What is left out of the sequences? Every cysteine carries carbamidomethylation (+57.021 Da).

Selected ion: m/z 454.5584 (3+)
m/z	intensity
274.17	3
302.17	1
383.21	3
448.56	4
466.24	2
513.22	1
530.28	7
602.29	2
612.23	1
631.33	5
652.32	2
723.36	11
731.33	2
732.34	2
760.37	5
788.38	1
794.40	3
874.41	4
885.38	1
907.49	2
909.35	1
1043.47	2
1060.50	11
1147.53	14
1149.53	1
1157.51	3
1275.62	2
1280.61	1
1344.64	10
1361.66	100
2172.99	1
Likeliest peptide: K(hib)SWNETFHAR
ID confidence: 0.90
Modifications: hydroxyisobutyrylation on K1; Calculated monoisotopic mass: 1360.6524 Da; Error: +0.7 ppm; Explained intensity: 77%; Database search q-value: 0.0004; Measured neutral mass: 1360.653 Da; Termini: one end was not made by the enzyme; Residues the ladder does not order: H8-R10
Interpreted peaks:
274.17	3	a2+
302.17	1	b2+
383.21	3	y3+
448.56	4	precursor-H2O+++
466.24	2	unassigned
513.22	1	unassigned
530.28	7	y4+
602.29	2	b4+
612.23	1	unassigned
631.33	5	y5+
652.32	2	unassigned
723.36	11	unassigned
731.33	2	b5+
732.34	2	unassigned
760.37	5	y6+
788.38	1	unassigned
794.40	3	unassigned
874.41	4	y7+
885.38	1	unassigned
907.49	2	unassigned
909.35	1	unassigned
1043.47	2	y8-NH3+
1060.50	11	y8+
1147.53	14	y9+
1149.53	1	unassigned
1157.51	3	unassigned
1275.62	2	unassigned
1280.61	1	unassigned
1344.64	10	unassigned
1361.66	100	precursor+
2172.99	1	unassigned

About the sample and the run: Species of origin: Mus musculus. Sample conditions: material: kidney. enzyme=trypsin. The instrument in this experiment was timsTOF Pro. Multiply charged fragments may be listed at their singly charged m/z, since the data were charge-deconvoluted.